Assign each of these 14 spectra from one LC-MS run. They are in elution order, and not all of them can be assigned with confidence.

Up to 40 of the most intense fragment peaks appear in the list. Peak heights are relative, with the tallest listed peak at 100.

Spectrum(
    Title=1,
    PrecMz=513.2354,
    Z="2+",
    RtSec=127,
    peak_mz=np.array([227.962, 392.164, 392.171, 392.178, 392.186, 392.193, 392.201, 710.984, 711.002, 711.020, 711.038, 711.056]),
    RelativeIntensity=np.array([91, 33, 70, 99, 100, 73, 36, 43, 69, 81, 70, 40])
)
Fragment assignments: nothing assigned
Potential peptides: unknown

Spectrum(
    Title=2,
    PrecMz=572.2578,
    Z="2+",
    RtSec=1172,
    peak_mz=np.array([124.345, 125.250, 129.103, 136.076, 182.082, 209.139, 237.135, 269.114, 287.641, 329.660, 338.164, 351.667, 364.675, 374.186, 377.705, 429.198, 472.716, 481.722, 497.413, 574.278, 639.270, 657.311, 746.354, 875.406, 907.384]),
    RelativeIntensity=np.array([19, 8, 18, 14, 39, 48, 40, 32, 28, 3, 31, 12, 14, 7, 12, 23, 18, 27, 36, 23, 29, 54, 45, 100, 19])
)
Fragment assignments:
  136.076 Y immonium
  182.082 y1
  209.139 a2
  237.135 b2
  269.114 y2
  287.641 b5(2+)
  338.164 b6(2+)
  364.675 b7-H2O(2+)
  429.198 b8-H2O(2+)
  472.716 b9-H2O(2+)
  481.722 b9(2+)
  574.278 b5
  657.311 b6-H2O
  746.354 b7
  875.406 b8
  907.384 y8
Potential peptides:
1. HVAEHTAESY, probability 95%

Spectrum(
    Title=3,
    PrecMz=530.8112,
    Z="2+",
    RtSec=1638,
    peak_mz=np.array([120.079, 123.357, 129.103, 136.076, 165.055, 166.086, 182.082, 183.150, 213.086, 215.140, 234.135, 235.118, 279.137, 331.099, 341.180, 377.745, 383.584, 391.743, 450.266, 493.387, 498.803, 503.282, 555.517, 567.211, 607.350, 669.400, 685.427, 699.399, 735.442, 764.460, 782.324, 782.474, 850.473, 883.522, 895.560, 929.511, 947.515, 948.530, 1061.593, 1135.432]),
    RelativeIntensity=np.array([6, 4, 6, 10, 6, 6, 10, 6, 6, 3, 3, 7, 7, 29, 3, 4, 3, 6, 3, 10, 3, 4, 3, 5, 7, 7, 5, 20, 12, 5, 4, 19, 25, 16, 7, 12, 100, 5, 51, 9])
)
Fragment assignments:
  183.150 a2
  213.086 internal PD
  215.140 y2-CH4SO
  279.137 y2
  341.180 internal PDK
  391.743 b7(2+)
  607.350 y5
  669.400 b6
  735.442 y6
  764.460 b7-H2O
  782.474 b7
  850.473 y7
  883.522 y8-CH4SO
  895.560 b8
  929.511 y8-H2O
  947.515 y8
Potential peptides:
1. LPDKKSIIM[+15.9949], probability 99%

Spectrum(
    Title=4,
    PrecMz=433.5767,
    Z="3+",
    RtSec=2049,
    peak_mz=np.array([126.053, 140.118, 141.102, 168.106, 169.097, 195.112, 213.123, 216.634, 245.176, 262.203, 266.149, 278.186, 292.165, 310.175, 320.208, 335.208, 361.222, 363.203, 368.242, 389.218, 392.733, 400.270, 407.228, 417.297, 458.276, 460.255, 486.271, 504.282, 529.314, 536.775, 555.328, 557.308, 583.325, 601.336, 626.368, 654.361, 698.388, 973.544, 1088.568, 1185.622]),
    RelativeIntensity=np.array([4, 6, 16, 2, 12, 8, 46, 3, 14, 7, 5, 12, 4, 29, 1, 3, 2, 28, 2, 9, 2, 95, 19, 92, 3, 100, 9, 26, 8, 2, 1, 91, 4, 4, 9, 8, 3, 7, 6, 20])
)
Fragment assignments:
  195.112 b2
  292.165 b3
  361.222 a4
  389.218 b4
  407.228 y9(2+)
  458.276 a5
  486.271 b5
  504.282 y11(2+)
  555.328 a6
  583.325 b6
  601.336 y13(2+)
  626.368 a7
  654.361 b7
  698.388 y8-H2O
Potential peptides:
1. PPPPPPAAALDGAK, probability 40%
2. PPPAPPPPPTFAL, probability 35%
3. PPPPPPPALVPGY, probability 15%
More than one sequence is compatible with the scan.

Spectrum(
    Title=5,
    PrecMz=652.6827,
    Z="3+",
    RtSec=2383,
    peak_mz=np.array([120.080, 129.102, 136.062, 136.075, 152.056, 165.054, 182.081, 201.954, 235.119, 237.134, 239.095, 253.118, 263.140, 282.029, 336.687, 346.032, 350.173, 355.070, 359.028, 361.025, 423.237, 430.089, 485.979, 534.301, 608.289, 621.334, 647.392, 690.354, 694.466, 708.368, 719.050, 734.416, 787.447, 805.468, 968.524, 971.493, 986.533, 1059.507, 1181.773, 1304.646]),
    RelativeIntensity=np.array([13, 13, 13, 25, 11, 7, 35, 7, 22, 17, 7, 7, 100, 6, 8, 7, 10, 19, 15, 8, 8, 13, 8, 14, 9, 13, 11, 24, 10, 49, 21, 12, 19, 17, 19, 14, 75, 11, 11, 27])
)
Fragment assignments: nothing assigned
Potential peptides: no reliable match

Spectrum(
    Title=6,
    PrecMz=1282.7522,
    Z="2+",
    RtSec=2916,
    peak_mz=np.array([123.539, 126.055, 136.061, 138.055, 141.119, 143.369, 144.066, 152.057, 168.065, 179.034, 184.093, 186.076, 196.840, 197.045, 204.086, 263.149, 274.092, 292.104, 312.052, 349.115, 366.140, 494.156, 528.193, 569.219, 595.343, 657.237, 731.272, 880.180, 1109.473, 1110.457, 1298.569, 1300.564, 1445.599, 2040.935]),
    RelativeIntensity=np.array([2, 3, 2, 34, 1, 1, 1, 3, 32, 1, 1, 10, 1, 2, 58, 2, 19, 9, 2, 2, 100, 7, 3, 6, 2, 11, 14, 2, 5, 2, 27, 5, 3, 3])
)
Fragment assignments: nothing assigned
Potential peptides: unknown

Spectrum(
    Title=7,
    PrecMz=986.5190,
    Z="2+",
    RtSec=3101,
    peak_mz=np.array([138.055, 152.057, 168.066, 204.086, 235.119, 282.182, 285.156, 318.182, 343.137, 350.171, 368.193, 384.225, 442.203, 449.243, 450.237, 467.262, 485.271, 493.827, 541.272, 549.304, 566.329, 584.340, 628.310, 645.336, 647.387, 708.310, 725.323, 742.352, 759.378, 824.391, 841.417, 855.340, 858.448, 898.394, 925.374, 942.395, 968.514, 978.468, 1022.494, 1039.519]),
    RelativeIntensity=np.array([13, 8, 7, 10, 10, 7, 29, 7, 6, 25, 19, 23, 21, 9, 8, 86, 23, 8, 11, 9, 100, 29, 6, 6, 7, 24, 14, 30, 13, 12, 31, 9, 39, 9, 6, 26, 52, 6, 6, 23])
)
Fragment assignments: nothing assigned
Potential peptides: unknown

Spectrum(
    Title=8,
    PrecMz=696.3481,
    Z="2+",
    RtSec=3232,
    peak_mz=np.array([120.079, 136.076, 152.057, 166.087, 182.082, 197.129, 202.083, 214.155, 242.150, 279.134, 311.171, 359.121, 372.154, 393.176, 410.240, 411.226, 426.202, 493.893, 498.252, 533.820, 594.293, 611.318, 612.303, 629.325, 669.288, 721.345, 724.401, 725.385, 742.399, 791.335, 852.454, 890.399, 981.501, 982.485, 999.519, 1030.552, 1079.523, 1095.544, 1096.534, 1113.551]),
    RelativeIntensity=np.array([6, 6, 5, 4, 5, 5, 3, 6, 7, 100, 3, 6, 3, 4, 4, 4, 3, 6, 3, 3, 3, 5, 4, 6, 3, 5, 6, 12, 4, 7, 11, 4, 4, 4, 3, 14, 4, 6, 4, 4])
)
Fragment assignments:
  136.076 Y immonium
  182.082 y1
  202.083 internal SN
  214.155 a2
  242.150 b2
  279.134 y2
  311.171 b3-H2O
  372.154 internal QEN
  393.176 y3
  410.240 b4-H2O
  411.226 b4-NH3
  498.252 b5-NH3
  611.318 b6-H2O
  612.303 b6-NH3
  629.325 b6
  724.401 b7-H2O
  725.385 b7-NH3
  852.454 b8-H2O
  981.501 b9-H2O
  982.485 b9-NH3
  999.519 b9
  1095.544 b10-H2O
  1096.534 b10-NH3
  1113.551 b10
Potential peptides:
1. QLSVSNLQENPY, probability 99%

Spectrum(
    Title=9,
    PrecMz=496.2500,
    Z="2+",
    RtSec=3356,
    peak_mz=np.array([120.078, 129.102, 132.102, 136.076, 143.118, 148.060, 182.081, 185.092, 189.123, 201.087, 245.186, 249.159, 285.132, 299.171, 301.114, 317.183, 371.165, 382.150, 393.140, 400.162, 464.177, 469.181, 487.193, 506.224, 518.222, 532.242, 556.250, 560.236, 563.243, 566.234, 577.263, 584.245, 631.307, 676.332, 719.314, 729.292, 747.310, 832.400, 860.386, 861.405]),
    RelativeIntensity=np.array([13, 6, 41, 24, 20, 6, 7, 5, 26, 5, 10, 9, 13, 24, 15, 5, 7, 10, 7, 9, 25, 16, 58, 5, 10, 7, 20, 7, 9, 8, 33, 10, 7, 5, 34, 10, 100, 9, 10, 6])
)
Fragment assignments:
  132.102 y1
  136.076 Y immonium
  185.092 internal SP
  245.186 y2
  285.132 b2
  382.150 b3-H2O
  400.162 b3
  469.181 b4-H2O
  487.193 b4
  556.250 a5
  566.234 b5-H2O
  584.245 b5
  719.314 a6
  729.292 b6-H2O
  747.310 b6
  832.400 a7
  860.386 b7
Potential peptides:
1. HFDSPYLL, probability 95%

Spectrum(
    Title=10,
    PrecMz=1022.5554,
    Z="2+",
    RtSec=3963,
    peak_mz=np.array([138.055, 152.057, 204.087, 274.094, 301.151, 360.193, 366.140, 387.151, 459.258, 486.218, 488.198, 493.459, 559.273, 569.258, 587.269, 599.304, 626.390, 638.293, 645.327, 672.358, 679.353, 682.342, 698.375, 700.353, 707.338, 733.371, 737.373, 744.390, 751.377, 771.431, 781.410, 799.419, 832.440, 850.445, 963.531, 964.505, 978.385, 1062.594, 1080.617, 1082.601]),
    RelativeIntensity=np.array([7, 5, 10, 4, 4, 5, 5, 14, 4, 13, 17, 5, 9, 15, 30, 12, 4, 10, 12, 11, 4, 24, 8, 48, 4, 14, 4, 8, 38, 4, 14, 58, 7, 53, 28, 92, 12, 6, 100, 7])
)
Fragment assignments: nothing assigned
Potential peptides: unidentified

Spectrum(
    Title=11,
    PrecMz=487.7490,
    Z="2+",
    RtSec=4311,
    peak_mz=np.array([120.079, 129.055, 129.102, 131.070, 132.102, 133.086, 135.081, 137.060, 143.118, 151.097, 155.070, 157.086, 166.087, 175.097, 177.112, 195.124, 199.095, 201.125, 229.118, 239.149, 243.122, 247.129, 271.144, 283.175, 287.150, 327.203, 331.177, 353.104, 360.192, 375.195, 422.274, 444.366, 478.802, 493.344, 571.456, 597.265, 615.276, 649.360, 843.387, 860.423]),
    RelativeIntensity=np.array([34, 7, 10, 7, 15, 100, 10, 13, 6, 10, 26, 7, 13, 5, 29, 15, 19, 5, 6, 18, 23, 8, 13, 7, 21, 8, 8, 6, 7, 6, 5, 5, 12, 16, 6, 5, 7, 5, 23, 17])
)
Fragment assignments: nothing assigned
Potential peptides: no confident match

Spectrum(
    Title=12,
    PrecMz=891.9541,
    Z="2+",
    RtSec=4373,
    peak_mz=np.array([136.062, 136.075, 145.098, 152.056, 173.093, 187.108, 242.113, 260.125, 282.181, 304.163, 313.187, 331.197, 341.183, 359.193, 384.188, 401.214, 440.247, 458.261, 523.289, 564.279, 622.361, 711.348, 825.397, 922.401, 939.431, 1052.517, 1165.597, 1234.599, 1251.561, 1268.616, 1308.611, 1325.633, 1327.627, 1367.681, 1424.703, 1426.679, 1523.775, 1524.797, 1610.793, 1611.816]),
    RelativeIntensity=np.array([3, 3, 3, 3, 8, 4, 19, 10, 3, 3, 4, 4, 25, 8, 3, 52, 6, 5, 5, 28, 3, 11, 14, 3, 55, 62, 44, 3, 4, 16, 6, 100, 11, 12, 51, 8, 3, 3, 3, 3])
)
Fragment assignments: nothing assigned
Potential peptides: unassigned

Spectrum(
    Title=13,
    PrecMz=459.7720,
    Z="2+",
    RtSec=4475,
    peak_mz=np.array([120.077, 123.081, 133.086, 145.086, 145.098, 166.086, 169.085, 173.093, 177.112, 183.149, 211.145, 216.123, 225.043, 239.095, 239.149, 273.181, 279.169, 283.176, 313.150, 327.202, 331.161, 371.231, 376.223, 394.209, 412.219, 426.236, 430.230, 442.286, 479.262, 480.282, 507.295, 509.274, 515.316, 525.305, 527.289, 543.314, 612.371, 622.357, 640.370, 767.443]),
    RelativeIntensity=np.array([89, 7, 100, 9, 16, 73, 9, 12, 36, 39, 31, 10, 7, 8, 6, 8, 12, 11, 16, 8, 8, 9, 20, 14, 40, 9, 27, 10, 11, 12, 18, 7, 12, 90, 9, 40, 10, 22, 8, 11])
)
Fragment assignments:
  145.098 a2
  166.086 y1
  173.093 b2
  183.149 internal LP-CO
  211.145 internal LP
  279.169 y2
  313.150 b4-H2O
  331.161 b4
  371.231 internal GTVL
  376.223 y3
  412.219 b5-H2O
  430.230 b5
  515.316 a6
  525.305 b6-H2O
  543.314 b6
  612.371 a7
  622.357 b7-H2O
  640.370 b7
Potential peptides:
1. TAGTVLPIF, probability 98%

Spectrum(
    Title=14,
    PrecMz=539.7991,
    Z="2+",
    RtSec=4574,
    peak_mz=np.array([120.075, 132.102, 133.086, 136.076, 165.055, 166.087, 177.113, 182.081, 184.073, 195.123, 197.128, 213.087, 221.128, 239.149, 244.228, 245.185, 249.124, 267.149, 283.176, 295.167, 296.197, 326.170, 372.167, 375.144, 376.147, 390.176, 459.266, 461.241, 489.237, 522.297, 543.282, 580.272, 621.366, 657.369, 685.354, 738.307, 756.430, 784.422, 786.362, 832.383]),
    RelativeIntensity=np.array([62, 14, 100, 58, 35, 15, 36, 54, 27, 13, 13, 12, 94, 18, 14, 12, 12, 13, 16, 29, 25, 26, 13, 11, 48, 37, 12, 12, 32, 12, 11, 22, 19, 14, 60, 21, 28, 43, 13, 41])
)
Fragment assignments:
  136.076 Y immonium
  182.081 y1
  295.167 y2
  296.197 internal PVV
  326.170 internal PDL
  376.147 b3
  461.241 a4
  489.237 b4
  685.354 b6
  756.430 a7
  784.422 b7
Potential peptides:
1. YPDLPVVLY, probability 90%

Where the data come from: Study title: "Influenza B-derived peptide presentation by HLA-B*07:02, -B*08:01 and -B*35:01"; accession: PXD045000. Sample organism: Homo sapiens. Sample details: strain: C1R.B*35:01; material: B-lymphoblastoid cells; genotype: transfected with HLA-B*35:01; treatment: uninfected; extract: HLA class I peptides immunopurified with W6/32 antibody; fraction: pool 6. These peptides were analyzed without prior protease digestion. Instrument: Q Exactive.